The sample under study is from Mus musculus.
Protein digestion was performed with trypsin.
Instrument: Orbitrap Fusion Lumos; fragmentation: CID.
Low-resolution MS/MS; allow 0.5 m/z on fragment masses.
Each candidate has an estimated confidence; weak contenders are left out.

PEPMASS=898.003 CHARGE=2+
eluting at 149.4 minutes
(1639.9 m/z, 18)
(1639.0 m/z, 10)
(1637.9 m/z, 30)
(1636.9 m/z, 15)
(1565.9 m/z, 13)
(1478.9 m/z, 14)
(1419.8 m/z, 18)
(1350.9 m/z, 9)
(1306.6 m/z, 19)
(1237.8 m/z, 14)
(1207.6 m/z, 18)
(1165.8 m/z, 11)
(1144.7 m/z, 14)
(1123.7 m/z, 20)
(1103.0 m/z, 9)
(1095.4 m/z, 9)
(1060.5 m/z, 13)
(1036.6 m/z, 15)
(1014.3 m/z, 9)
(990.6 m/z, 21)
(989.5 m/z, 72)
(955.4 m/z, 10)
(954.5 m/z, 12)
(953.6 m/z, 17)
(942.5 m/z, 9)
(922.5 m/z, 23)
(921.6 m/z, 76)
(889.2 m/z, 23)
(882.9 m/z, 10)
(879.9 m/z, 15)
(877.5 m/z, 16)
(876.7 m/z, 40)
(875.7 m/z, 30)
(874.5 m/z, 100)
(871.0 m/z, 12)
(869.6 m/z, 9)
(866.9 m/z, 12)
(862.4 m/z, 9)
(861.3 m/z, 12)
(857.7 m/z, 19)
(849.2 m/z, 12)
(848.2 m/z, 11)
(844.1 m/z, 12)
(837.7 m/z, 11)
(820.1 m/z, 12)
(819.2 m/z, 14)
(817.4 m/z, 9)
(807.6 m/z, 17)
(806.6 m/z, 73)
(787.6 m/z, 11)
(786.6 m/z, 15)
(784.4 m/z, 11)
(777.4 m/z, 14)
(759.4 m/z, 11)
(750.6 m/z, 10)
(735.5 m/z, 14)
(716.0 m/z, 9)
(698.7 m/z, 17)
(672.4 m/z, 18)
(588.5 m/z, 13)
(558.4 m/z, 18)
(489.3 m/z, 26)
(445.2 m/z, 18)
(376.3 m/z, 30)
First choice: (tmt)-SGALNSN(deam)DAFVLK(tmt), 0.99
Formula: C74[13C]8H133N17[15N]2O25 | Calculated monoisotopic mass: 1793.9929 Da | Intensity explained: 56% | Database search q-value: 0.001 | Species: Mus musculus | Measured neutral mass: 1793.991 Da | Order not fixed by the main ion series: G2-A3
What each peak is: 874.5 is b7; 921.6 is y6; 806.6 is y5; 989.5 is b8; 376.3 is y1; 489.3 is y2; 889.2 is precursor-H2O(2+); 922.5 is y6 13C; 990.6 is b8 13C; 1123.7 is y8; 1306.6 is b11; 672.4 is b5; 1419.8 is b12; 1207.6 is b10; 445.2 is b3; 558.4 is b4; 807.6 is y5 13C; 1036.6 is y7; 1478.9 is y12; 735.5 is y4; 1237.8 is y9; 1060.5 is b9; 588.5 is y3; 759.4 is b6; 1350.9 is y10